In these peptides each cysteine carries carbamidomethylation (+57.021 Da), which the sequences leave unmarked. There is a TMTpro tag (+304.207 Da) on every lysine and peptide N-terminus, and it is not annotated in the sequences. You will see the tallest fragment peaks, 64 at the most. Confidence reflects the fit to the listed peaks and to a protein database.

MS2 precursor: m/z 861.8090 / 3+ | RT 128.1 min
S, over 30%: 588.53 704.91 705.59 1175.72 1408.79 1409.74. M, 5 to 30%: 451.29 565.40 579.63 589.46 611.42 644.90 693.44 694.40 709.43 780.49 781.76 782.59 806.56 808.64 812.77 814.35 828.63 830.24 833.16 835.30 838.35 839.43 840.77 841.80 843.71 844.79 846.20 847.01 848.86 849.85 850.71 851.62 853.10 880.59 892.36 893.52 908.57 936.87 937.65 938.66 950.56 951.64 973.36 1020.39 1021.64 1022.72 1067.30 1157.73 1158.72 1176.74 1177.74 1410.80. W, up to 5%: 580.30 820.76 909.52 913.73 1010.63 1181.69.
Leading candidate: YLQAQLCNLPQGSLQNK
Estimated confidence: 0.99
Error: -3.3 ppm; Bond coverage: 13 of 16; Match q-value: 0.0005; Protein match: Lysine-specific demethylase 6A (KDM6A, O15550)
Fragment ions:
451.29  y1+
565.40  y2+
588.53  y8++
644.90  y9++
693.44  y3+
694.40  y3+ 13C
704.91  b9++
709.43  b3+
780.49  b4+
806.56  y4+
846.20  b12++
893.52  y5+
908.57  b5+
909.52  b5+ 13C
950.56  y6+
951.64  y6+ 13C
1021.64  b6+
1022.72  b6+ 13C
1067.30  b16++
1157.73  y8-H2O+
1158.72  y8-NH3+
1175.72  y8+
1176.74  y8+ 13C
1181.69  b7+
1408.79  b9+
1409.74  b9+ 13C

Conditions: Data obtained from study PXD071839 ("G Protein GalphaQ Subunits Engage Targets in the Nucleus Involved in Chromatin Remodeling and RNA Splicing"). Sample source (organism): Homo sapiens. Proximity labeling screen to identify signaling partners of the G protein alpha subunit Galphaq in HEK293A cells using TurboID fused to wild-type or constitutively active (Q209L) Galphaq, with a plasma membrane-targeted TurboID-CaaX as a non-specific control, each in triplicate. Biotinylated proteins were captured by streptavidin and quantified by TMT10plex multiplexed LC-MS/MS. Biotin labeling (500 µM, 1 h), streptavidin pulldown, on-bead trypsin digestion, TMT10plex labeling, high-pH reversed-phase fractionation into 8 fractions; nano-LC C18 on Orbitrap Fusion with multinotch SPS-MS3; Proteome Discoverer 2.4. Sample details: strain: HEK293A; material: cells; extract: streptavidin pulldown of biotinylated proteins; multiplexed conditions: Galphaq(Q209L)-TurboID, Galphaq(wild type)-TurboID, TurboID-CaaX control. For digestion, trypsin was used. Fragmentation was carried out by CID, with Orbitrap Fusion as the instrument. Low-resolution MS/MS; allow 0.5 m/z on fragment masses.